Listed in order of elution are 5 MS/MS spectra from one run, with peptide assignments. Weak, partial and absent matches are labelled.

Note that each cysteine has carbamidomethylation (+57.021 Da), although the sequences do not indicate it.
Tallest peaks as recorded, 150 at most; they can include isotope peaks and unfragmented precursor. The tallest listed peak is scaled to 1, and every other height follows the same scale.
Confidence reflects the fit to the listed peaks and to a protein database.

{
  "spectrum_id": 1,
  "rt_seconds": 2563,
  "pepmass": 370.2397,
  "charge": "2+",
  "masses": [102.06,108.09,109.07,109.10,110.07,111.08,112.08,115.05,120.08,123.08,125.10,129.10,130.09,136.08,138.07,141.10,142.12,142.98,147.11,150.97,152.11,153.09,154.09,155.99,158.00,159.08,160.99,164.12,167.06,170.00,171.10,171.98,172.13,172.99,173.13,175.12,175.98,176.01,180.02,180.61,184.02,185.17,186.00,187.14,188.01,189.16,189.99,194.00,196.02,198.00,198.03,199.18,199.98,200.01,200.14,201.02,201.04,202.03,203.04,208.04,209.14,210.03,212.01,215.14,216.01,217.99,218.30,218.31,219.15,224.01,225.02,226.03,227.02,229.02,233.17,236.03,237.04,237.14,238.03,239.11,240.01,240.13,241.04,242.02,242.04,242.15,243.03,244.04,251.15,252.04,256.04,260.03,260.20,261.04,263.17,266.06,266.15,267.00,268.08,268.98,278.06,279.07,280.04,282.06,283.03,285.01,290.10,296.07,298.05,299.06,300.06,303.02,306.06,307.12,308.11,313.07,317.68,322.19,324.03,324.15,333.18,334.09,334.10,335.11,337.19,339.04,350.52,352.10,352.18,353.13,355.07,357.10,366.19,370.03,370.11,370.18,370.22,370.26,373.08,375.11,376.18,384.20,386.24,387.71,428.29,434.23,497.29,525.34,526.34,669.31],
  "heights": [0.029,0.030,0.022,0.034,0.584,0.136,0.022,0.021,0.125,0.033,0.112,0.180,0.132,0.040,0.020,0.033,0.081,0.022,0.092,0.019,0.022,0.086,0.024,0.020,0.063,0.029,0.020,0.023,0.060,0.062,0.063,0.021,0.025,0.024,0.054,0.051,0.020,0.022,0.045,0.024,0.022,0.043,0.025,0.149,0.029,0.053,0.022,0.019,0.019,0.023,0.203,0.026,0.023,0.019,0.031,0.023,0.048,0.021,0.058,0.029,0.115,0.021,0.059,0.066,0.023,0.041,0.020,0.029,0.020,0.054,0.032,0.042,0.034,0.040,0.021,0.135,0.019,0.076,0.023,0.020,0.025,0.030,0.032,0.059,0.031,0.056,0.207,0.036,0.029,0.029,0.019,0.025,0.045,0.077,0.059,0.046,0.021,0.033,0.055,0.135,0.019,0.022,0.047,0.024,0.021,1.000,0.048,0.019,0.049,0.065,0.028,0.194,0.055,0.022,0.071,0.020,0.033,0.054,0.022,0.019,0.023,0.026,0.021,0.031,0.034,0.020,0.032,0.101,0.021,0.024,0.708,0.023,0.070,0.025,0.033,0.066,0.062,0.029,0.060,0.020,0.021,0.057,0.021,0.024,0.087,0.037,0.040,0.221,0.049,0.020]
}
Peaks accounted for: no assignments
Likeliest peptide: unidentified

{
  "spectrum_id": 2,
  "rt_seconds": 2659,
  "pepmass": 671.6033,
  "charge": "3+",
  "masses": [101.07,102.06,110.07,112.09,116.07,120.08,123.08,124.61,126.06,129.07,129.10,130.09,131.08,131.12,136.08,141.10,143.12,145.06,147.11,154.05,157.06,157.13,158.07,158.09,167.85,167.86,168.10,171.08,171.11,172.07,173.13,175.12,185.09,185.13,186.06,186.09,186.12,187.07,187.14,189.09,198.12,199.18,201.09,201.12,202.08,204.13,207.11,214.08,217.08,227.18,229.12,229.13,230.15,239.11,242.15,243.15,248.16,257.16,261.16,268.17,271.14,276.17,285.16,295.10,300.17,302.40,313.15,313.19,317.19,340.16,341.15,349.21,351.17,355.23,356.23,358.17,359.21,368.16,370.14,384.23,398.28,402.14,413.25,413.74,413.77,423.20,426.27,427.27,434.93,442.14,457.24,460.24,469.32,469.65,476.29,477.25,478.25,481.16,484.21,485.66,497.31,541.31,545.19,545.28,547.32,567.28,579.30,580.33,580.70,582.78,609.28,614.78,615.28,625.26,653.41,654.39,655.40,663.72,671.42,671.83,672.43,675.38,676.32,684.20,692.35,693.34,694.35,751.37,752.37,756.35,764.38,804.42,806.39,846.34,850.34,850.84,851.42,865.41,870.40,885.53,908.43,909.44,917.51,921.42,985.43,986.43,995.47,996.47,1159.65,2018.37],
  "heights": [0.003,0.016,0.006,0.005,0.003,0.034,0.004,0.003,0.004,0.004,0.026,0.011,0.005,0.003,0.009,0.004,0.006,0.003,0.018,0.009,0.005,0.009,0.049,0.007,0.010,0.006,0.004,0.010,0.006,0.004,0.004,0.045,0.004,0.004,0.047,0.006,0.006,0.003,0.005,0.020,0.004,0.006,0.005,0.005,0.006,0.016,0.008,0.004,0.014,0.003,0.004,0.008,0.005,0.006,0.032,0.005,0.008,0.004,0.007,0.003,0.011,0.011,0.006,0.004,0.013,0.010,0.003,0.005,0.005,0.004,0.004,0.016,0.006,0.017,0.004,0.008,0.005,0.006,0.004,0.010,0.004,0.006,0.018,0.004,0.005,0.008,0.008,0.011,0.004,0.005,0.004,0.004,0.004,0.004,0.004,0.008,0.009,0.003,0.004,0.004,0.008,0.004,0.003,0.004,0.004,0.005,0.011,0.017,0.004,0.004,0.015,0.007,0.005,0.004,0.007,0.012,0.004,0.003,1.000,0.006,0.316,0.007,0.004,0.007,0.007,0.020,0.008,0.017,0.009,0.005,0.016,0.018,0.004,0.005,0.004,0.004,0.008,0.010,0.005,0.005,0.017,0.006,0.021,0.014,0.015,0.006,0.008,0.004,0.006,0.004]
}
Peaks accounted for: no assignments
Likeliest peptide: no peptide assigned

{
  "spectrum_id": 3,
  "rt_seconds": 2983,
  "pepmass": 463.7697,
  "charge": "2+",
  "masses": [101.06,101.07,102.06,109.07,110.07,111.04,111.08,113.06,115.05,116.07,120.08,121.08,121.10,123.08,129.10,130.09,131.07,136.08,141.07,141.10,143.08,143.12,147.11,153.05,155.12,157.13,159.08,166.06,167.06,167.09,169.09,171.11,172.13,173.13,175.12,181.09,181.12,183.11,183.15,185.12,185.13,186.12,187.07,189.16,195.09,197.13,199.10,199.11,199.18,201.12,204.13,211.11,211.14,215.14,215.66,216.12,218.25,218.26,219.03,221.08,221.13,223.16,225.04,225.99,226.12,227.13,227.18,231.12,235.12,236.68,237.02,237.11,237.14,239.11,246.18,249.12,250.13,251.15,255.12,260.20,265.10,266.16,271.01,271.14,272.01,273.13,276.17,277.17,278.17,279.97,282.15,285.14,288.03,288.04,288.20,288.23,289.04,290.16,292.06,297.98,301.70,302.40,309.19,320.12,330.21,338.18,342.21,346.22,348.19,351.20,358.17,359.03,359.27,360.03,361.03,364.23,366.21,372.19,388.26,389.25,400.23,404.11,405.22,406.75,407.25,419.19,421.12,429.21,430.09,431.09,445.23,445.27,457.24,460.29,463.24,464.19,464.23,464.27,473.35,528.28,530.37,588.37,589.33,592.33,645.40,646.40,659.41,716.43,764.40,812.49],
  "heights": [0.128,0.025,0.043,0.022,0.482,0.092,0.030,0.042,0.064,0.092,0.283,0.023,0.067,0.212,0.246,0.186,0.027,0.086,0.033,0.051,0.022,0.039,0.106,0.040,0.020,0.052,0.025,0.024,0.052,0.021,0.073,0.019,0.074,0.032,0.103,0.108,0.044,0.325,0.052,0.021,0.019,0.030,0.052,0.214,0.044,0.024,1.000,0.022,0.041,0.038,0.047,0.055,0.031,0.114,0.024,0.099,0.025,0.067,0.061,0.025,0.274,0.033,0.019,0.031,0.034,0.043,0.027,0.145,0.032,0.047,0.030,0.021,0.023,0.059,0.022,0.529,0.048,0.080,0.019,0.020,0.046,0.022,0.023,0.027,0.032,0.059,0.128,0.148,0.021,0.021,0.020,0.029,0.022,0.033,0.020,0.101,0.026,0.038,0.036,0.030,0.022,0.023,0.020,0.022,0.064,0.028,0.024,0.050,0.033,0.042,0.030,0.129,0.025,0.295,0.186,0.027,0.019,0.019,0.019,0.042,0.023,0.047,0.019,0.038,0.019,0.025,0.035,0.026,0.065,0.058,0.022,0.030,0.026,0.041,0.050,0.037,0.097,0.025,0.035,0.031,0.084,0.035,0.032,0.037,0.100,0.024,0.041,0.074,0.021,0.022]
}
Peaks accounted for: no assignments
Likeliest peptide: none found

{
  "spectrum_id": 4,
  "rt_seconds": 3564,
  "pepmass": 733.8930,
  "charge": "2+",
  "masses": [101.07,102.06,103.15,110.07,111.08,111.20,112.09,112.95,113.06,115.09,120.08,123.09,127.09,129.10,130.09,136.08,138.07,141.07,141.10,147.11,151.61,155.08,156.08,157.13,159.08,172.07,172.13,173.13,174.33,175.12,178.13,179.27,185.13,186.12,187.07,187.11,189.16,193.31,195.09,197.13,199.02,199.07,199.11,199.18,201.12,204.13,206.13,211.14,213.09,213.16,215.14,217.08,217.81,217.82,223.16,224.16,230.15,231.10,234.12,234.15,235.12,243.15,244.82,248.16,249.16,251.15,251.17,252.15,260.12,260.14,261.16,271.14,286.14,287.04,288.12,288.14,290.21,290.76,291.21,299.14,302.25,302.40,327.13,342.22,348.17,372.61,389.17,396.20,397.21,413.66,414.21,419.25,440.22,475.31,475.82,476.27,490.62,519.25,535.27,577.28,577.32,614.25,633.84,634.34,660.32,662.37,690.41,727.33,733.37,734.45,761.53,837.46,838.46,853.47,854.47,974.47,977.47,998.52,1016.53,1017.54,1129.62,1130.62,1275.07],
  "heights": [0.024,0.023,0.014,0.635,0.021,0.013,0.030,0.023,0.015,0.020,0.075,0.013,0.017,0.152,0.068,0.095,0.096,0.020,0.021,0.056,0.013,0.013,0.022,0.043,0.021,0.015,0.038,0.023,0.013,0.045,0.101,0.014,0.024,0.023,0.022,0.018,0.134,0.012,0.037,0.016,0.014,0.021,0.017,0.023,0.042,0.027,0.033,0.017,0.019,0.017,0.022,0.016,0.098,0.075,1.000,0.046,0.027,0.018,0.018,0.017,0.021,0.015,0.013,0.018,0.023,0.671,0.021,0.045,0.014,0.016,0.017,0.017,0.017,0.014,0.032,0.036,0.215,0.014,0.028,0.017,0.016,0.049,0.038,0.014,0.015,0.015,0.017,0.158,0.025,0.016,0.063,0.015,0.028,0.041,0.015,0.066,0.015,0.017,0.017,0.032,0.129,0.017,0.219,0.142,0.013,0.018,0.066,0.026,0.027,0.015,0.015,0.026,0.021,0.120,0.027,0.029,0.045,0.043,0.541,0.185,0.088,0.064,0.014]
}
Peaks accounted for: no assignments
Likeliest peptide: unknown

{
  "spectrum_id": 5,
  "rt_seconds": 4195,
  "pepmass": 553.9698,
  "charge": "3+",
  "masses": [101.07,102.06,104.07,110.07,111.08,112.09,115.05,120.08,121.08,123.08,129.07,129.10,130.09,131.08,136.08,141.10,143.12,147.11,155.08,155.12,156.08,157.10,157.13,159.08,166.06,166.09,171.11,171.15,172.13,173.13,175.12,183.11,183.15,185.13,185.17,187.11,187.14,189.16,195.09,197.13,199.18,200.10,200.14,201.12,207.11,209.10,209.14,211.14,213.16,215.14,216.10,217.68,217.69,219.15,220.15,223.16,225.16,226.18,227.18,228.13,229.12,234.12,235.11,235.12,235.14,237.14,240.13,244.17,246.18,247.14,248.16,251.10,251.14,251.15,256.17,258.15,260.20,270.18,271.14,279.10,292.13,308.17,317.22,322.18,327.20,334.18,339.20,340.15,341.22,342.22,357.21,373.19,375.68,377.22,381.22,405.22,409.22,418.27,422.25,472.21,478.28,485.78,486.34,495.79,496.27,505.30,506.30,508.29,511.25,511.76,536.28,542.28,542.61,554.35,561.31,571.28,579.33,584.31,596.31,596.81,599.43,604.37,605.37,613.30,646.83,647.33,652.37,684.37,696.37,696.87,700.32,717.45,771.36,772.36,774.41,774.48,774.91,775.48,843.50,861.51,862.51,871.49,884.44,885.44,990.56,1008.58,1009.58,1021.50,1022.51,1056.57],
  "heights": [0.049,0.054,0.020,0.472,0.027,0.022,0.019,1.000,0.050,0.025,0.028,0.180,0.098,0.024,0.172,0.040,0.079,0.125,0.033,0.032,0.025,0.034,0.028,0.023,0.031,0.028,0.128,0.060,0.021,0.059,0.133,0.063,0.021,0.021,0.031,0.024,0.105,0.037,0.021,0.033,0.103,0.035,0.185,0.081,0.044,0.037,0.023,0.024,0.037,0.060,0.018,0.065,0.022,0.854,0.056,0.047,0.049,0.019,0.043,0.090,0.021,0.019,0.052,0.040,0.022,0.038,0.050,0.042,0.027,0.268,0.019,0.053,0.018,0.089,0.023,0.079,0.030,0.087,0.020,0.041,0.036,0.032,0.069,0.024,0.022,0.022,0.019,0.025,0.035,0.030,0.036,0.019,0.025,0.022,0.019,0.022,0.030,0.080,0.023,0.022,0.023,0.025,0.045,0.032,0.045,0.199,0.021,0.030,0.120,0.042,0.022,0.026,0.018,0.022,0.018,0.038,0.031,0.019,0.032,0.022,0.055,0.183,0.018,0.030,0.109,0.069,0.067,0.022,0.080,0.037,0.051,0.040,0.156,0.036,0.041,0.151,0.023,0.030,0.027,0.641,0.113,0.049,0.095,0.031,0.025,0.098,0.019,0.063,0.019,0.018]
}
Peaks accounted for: no assignments
Likeliest peptide: unidentified

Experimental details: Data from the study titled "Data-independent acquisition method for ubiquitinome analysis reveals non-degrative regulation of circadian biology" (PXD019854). The sample analysed here came from Homo sapiens. The sample: strain: U2OS; material: cells; treatment: MG132 (proteasome inhibitor); dose: 10 µM; time: 4 h; medium: DMEM with 10% fetal bovine serum; extract: diGly (K-ε-GG) antibody enrichment; fraction: pool P1. Proteins were cut into peptides with trypsin. Fragment spectra were generated by HCD and measured on Q Exactive.